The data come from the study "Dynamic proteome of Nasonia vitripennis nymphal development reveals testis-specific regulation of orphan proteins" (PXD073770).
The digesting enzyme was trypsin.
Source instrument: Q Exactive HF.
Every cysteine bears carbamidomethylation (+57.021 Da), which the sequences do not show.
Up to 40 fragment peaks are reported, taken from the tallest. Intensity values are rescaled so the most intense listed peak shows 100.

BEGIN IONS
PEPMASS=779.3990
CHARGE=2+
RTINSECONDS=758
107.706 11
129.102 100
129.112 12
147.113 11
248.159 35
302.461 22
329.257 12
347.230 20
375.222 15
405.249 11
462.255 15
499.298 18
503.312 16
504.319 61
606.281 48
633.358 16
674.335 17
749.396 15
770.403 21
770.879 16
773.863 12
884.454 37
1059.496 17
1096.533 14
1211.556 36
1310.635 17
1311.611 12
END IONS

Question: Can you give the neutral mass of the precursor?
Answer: It comes to 1556.783 Da, via (m/z − 1.00728) × 2.

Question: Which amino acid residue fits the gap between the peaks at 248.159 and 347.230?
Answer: For a gap of 99.071, the match is valine (V), with residue mass 99.068.

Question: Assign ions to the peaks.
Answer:
y1-18	129.102
a1	129.112
y1	147.113
y2	248.159
y3	347.230
y4	462.255
b4	499.298
b11^2	606.281
y6	674.335
b7	770.403
precursor-17^2	770.879
b8	884.454
y10	1059.496
b10	1096.533
b11	1211.556
b12	1310.635

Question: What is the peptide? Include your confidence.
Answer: RVKDAAENPDDVTK
Confidence: 0.99